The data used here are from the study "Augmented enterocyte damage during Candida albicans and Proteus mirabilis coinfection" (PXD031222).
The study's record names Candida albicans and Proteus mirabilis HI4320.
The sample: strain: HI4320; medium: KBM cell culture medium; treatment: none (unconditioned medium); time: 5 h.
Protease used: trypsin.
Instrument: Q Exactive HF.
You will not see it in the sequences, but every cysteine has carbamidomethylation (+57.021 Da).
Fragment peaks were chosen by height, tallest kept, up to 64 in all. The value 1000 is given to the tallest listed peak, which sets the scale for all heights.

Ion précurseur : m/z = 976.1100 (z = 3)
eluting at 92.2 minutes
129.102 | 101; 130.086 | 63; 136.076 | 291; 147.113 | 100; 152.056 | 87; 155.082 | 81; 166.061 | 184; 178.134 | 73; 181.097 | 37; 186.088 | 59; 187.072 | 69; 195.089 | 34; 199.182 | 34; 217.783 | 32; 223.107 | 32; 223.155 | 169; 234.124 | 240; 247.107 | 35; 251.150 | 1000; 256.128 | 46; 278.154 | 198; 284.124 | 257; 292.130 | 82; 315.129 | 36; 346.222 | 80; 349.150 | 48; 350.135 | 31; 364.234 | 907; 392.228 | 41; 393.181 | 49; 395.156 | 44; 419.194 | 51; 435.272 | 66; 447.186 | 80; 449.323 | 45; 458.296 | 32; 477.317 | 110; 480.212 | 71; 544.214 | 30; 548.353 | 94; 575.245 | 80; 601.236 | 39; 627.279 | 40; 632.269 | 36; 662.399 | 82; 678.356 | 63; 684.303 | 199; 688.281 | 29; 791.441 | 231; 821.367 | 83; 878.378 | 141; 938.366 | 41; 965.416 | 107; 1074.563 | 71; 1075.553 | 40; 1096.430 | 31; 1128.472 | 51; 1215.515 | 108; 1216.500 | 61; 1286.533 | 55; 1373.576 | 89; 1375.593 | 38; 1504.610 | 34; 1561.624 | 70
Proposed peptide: LHLIANEPGEYQGMSASYSGHGFSDMK, probability 99%
Modified residues: none | Molecular formula: C127H188N34O42S2 | Explained intensity: 82% | Protein: Ubiquinol oxidase subunit 2 (cyoA, B4EU46) | Position in protein: 193-219 | Protein's organism: Proteus mirabilis | Neutral mass: 2925.308 Da | Order not fixed by the main ion series: L1-H2, P8-E10, Y11-Q12
Fragment annotation:
129.102 | 101 "y1-H2O"; 130.086 | 63 "y1-NH3"; 136.076 | 291 "immonium Y"; 147.113 | 100 "y1"; 152.056 | 87 "?"; 155.082 | 81 "internal-PG"; 166.061 | 184 "?"; 178.134 | 73 "?"; 181.097 | 37 "?"; 186.088 | 59 "internal-AN"; 187.072 | 69 "internal-GE"; 195.089 | 34 "internal-GH"; 199.182 | 34 "?"; 217.783 | 32 "?"; 223.107 | 32 "?"; 223.155 | 169 "a2"; 234.124 | 240 "?"; 247.107 | 35 "?"; 251.150 | 1000 "b2"; 256.128 | 46 "?"; 278.154 | 198 "y2"; 284.124 | 257 "internal-EPG"; 292.130 | 82 "internal-YQ"; 315.129 | 36 "internal-ANE"; 346.222 | 80 "b3-H2O"; 349.150 | 48 "internal-YQG"; 350.135 | 31 "internal-GEY"; 364.234 | 907 "b3"; 392.228 | 41 "?"; 393.181 | 49 "y3"; 395.156 | 44 "internal-SYSG"; 419.194 | 51 "?"; 435.272 | 66 "internal-HLIA"; 447.186 | 80 "internal-PGEY"; 449.323 | 45 "a4"; 458.296 | 32 "?"; 477.317 | 110 "b4"; 480.212 | 71 "y4"; 544.214 | 30 "?"; 548.353 | 94 "b5"; 575.245 | 80 "internal-PGEYQ"; 601.236 | 39 "?"; 627.279 | 40 "y5"; 632.269 | 36 "internal-PGEYQG"; 662.399 | 82 "b6"; 678.356 | 63 "?"; 684.303 | 199 "y6"; 688.281 | 29 "?"; 791.441 | 231 "b7"; 821.367 | 83 "y7"; 878.378 | 141 "y8"; 938.366 | 41 "?"; 965.416 | 107 "y9"; 1074.563 | 71 "b10"; 1075.553 | 40 "?"; 1096.430 | 31 "?"; 1128.472 | 51 "y10"; 1215.515 | 108 "y11"; 1216.500 | 61 "y23-H2O 2+"; 1286.533 | 55 "y12"; 1373.576 | 89 "y13"; 1375.593 | 38 "?"; 1504.610 | 34 "y14"; 1561.624 | 70 "y15"